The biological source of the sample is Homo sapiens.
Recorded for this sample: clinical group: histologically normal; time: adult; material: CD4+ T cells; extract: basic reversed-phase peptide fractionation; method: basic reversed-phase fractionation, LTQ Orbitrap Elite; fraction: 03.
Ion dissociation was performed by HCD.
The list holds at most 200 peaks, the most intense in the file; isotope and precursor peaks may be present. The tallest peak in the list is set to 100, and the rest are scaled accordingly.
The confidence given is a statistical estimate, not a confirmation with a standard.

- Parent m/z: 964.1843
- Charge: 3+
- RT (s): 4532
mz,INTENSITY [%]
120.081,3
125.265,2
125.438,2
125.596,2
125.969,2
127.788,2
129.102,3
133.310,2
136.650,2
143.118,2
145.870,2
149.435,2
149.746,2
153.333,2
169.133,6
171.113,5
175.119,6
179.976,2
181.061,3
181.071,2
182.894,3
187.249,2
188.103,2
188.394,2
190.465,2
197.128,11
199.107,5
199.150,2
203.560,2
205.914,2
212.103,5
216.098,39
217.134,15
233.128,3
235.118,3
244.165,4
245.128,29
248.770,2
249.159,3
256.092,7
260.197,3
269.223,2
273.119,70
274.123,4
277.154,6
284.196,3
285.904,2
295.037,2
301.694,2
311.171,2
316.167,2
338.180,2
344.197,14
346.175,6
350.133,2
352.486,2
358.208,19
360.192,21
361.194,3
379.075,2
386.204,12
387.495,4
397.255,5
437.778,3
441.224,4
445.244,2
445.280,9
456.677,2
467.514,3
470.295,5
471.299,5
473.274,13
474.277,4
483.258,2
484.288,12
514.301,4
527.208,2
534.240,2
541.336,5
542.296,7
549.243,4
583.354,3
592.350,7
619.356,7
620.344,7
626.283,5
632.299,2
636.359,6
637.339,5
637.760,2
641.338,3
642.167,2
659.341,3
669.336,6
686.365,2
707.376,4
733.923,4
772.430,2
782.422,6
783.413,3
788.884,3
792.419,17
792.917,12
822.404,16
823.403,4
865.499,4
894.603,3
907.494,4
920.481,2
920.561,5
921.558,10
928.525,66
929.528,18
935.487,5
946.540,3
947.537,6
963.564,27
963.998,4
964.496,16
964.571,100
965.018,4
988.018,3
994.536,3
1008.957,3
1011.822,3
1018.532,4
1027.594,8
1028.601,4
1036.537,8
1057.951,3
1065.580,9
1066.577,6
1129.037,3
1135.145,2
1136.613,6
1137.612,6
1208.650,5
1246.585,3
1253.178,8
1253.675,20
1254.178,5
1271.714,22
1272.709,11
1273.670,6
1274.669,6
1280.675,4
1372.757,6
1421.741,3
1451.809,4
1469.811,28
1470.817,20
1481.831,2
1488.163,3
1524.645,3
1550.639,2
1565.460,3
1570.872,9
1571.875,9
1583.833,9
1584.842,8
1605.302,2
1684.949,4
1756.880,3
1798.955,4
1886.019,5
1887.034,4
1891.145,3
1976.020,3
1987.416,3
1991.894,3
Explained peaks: Imm-F (120.081), y1-H2O (129.102), int. GI-CO (143.118), int. PV-CO (169.133), int. GI (171.113), a2 (188.103), int. PV (197.128), int. TP (199.107), b2 (216.098), int. PF-CO (217.134), int. PF (245.128), int. YL-CO (249.159), b3-NH3 (256.092), y2 (260.197), b3 (273.119), b3 iso1 (274.123), int. YL (277.154), int. SHL (338.180), int. PFV (344.197), int. TPF (346.175), int. FSD (350.133), a4 (358.208), int. PVY (360.192), int. PVY iso1 (361.194), b4 (386.204), y3 (397.255), int. TPFV (445.244), int. IPVY (473.274), int. IPVY iso1 (474.277), b5 (483.258), y4 (484.288), y9++ (514.301), int. PTPFV (542.296), y5 (583.354), int. PVYLF (620.344), y11++ (636.359), int. PFTVSH (669.336), int. PVYLFS (707.376), y8 (928.525), y8 iso1 (929.528), y9 (1027.594), y9 iso1 (1028.601), y22++ (1253.178), y22++ iso1 (1253.675), y22++ iso2 (1254.178), y11 (1271.714), y11 iso1 (1272.709), y12 (1372.757), b13 (1421.741), y13-H2O (1451.809), y13 (1469.811), y13 iso1 (1470.817), y14 (1570.872), y14 iso1 (1571.875), y17 (1886.019), y17 iso1 (1887.034)
Candidates, best first:
- SQGIPVYLFSDITPTPFVPFTVSHLK, probability 99%
Chemical formula: C139H208N30O37 | Theoretical neutral mass: 2889.5317 Da | Precursor error: -0.2 ppm | Matched intensity: 52% | Protein: Phosphopentomutase (PGM2, Q96G03) | Species: Homo sapiens